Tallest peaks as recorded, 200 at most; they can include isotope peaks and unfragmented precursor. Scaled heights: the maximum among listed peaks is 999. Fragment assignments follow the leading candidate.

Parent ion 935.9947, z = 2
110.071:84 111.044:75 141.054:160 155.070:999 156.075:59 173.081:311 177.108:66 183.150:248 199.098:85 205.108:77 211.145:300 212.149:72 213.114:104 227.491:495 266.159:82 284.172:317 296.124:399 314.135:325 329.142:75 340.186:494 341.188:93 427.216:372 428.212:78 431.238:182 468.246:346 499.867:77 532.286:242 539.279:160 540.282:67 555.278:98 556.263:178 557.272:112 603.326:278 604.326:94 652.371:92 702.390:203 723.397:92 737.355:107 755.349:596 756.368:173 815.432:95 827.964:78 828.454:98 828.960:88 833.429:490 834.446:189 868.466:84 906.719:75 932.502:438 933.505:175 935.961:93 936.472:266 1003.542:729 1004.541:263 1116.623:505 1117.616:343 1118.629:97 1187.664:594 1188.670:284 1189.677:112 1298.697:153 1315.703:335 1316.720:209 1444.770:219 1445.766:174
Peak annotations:
284.17  y2
431.24  y3
532.29  y4
603.33  y5
702.39  y6
833.43  y7
932.50  y8
1003.54  y9
1116.62  y10
1187.66  y11
1315.70  y12
1444.77  y13
827.96  y15^2+
314.14  b3
427.22  b4
556.26  b5
755.35  b7
266.16  y2-H2O
815.43  y7-H2O
1298.70  y12-NH3
296.12  b3-H2O
737.36  b7-H2O
183.15  internal PL-CO
211.15  internal PL
340.19  internal PLE
468.25  internal PLEQ
539.28  internal PLEQA
652.37  internal PLEQAL
110.07  H immonium
212.15  internal PL M+1
341.19  internal PLE M+1
540.28  internal PLEQA M+1
604.33  y5 M+1
933.51  y8 M+1
1004.54  y9 M+1
1188.67  y11 M+1
1189.68  y11 M+2
1445.77  y13 M+1
Ranked matches:
  [Acetyl]-SSPLEQALAVMVATFHK | high, 99%
Modified residues: acetylation on the N-terminus; Formula: C84H135N21O25S; Theoretical neutral mass: 1869.9659 Da; Share of listed intensity explained: 68%; Backbone bonds with an ion: 14 of 16; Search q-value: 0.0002; Species: Bos taurus; Neutral mass: 1869.975 Da; Order not shown by the fragments: S1-S2, H16-K17

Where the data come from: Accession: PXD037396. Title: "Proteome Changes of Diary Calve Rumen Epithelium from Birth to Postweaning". The sample was obtained from Bos taurus. Sample conditions: strain: Holstein; material: rumen epithelium. The digesting enzyme was trypsin. Instrument used: Q Exactive HF. Fragmentation used: HCD.